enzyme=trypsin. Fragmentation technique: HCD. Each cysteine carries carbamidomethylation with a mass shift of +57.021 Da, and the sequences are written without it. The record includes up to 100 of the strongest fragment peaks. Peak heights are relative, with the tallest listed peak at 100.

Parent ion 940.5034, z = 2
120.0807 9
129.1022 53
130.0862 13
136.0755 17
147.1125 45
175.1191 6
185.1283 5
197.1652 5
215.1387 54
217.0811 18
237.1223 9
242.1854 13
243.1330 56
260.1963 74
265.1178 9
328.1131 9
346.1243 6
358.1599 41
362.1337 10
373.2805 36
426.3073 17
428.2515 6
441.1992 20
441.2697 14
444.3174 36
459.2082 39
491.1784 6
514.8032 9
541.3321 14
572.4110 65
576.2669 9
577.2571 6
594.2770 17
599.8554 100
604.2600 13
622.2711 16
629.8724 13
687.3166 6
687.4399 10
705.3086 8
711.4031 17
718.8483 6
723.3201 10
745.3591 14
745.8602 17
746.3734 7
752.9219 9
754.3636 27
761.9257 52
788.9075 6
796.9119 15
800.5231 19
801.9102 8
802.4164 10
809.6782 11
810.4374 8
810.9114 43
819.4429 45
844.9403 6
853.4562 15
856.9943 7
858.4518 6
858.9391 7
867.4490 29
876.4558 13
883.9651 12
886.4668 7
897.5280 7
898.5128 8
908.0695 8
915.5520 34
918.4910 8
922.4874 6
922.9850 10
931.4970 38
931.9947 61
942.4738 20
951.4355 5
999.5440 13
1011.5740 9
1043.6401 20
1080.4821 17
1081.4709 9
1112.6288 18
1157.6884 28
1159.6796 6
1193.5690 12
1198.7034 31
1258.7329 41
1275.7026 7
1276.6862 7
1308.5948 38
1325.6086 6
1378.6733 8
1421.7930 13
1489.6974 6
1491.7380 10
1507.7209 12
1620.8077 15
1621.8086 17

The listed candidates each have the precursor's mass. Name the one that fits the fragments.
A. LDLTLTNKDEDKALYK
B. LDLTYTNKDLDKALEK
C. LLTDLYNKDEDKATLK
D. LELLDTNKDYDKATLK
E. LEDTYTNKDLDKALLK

Best fit: E
Per candidate, the matched b and y ions number 3 for A, 5 for B, 6 for C, 8 for D and 31 for E.

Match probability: 99%
Peaks accounted for:
y1 147.1125
y2 260.1963
y3 373.2805
y4 444.3174
y5 572.4110
y6 687.4399
y7 800.5231
y8 915.5520
y9 1043.6401
y10 1157.6884
y11 1258.7329
y11^2 629.8724
y12 1421.7930
y12^2 711.4031
y13^2 761.9257
y14^2 819.4429
y15^2 883.9651
b2 243.1330
b3 358.1599
b4 459.2082
b5 622.2711
b6 723.3201
b9 1080.4821
b10 1193.5690
b11 1308.5948
b12^2 718.8483
b13 1507.7209
b13^2 754.3636
b14 1620.8077
b14^2 810.9114
b15^2 867.4490
y1-H2O 129.1022
y1-NH3 130.0862
y2-H2O 242.1854
y4-H2O 426.3073
y13-H2O^2 752.9219
y14-H2O^2 810.4374
b4-H2O 441.1992
b5-H2O 604.2600
b6-H2O 705.3086
b13-H2O^2 745.3591
b13-NH3^2 745.8602
b14-H2O^2 801.9102
b15-H2O^2 858.4518
b15-NH3^2 858.9391
a2 215.1387
a5 594.2770
p-H2O^2 931.4970
p-NH3^2 931.9947
internal AL 185.1283
internal DT 217.0811
internal TY-CO 237.1223
internal TY 265.1178
internal EDT-H2O 328.1131
internal EDT 346.1243
internal LDKA 428.2515
imm Y 136.0755
b14-H2O^2 M+1 802.4164
b14 M+1 1621.8086